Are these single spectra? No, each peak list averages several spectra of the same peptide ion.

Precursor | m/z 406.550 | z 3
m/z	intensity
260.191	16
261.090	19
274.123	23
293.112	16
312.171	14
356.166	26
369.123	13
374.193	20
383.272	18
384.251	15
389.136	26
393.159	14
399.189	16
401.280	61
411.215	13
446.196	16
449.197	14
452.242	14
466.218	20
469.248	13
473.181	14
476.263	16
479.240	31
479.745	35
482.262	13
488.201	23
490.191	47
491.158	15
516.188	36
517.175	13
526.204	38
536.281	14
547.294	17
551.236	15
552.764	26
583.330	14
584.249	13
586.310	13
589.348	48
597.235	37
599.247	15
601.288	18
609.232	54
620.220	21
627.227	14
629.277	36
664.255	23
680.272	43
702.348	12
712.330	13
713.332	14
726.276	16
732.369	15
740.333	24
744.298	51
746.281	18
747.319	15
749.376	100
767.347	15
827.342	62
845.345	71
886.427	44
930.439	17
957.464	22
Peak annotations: y2 +IK = 260.191 | y4 +DT = 476.263 | y5 +L = 589.348 | y6 +C[Carbamidomethyl] = 749.376 | y7 +H = 886.427 | y8 +A = 957.464 | y8(2+) = 479.240 | y9(2+) +F = 552.764 | b4 = 469.248 | b5 +C[Carbamidomethyl] = 629.277 | a5 = 601.288 | internal-FAH = 356.166 | internal-AHC[Carbamidomethyl] = 369.123 | internal-C[Carbamidomethyl]LD = 389.136 | internal-C[Carbamidomethyl]LDT = 490.191 | internal-FAHC[Carbamidomethyl] = 516.188 | internal-HC[Carbamidomethyl]LD = 526.204 | y8(2+) iso1 = 479.745
Ranked matches: {"IFAHC[Carbamidomethyl]LDTIK": 0.99}
PTMs: carbamidomethylation on C5 | Formula: C55H88N14O15S | Calculated monoisotopic mass: 1216.6274 Da | Intensity explained: 37% | Bond coverage: 7 of 9

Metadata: Sampled organism(s): Zea mays. The peptide ions were fragmented by CID.